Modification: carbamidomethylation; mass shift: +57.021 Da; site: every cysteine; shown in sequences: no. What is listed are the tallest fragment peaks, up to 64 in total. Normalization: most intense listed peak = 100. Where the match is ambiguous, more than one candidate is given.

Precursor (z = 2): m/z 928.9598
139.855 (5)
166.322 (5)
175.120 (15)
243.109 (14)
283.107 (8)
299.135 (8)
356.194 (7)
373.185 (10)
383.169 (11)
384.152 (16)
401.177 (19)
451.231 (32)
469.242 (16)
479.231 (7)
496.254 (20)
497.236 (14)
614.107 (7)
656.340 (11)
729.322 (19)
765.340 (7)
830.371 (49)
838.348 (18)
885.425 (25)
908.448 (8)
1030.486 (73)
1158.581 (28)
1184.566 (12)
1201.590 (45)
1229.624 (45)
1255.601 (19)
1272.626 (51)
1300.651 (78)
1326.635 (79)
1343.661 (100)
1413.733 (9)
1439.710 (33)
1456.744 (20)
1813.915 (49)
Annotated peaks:
- y1, 175.120
- y3, 451.231
- y5, 729.322
- y6, 830.371
- y8, 1030.486
- y9, 1201.590
- y10, 1272.626
- y11, 1343.661
- y12, 1456.744
- b5, 401.177
- b8, 656.340
- y9-NH3, 1184.566
- y10-NH3, 1255.601
- y11-NH3, 1326.635
- y12-NH3, 1439.710
- b5-H2O, 383.169
- b5-NH3, 384.152
- b6-H2O, 496.254
- b6-NH3, 497.236
- a5, 373.185
- int. NGA, 243.109
- int. NGAI, 356.194
Best candidate: GTNGAIAAK[Carbamyl]TVTYDFER
ID confidence: high, 90%
Alternatives: -
Mods: carbamylation on K9
Precursor mass error: -0.8 ppm
Backbone bonds with an ion: 9 of 16
Protein's organism: Pseudomonas aeruginosa

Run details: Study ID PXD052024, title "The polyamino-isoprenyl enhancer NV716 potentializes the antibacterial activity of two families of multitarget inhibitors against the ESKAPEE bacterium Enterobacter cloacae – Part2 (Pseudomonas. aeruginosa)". This one is from Pseudomonas aeruginosa BWHPSA046. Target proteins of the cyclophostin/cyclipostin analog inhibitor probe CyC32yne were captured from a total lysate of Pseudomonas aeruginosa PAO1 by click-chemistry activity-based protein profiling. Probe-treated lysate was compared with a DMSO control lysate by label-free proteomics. Recorded for this sample: strain: PAO1; material: total cell lysate; extract: streptavidin enrichment of desthiobiotin-clicked proteins. Proteins were cut into peptides with trypsin. The measurements were made on Q Exactive Plus. Note that fragments of known charge are reported as if singly charged.